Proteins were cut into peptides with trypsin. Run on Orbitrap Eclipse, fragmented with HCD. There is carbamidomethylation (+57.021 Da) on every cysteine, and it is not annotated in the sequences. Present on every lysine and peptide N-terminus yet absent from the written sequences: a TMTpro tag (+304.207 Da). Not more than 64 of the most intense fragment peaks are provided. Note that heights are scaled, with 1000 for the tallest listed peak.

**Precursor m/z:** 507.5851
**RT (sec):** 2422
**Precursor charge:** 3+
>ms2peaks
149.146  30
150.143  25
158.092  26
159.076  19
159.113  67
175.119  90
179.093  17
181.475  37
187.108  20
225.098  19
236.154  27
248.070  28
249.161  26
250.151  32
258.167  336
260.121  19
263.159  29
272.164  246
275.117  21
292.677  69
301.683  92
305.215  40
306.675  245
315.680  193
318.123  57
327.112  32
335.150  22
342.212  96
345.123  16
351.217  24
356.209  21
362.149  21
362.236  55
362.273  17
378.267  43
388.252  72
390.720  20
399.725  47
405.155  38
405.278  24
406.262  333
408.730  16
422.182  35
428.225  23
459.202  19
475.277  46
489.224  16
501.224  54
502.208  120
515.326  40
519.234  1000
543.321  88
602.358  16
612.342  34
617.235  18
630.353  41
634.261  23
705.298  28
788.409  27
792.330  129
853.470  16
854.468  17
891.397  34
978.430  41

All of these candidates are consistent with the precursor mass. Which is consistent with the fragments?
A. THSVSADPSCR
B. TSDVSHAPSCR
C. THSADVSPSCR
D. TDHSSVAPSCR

Final answer: A, THSVSADPSCR. Matched b and y ions by option: 16 for A, 6 for B, 12 for C and 6 for D.

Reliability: very high, 99%
Ion assignments:
158.092	y1-17
159.076	int(SA)
159.113	int(SV-28)
175.119	y1
187.108	int(SV)
225.098	int(HS)
248.070	int(SC)
260.121	y4(2+)
263.159	b2-18(2+)
272.164	b2(2+)
305.215	tag ion
306.675	b3-18(2+)
315.680	b3(2+)
318.123	y2-17
327.112	int(PSC-18)
335.150	y2
345.123	int(PSC)
356.209	b4-18(2+)
378.267	a1
399.725	b5-18(2+)
405.155	y3-17
406.262	b1
408.730	b5(2+)
422.182	y3
501.224	y4-18
502.208	y4-17
515.326	a2
519.234	y4
543.321	b2
602.358	a3
612.342	b3-18
617.235	y5-17
630.353	b3
634.261	y5
705.298	y6
792.330	y7
891.397	y8
978.430	y9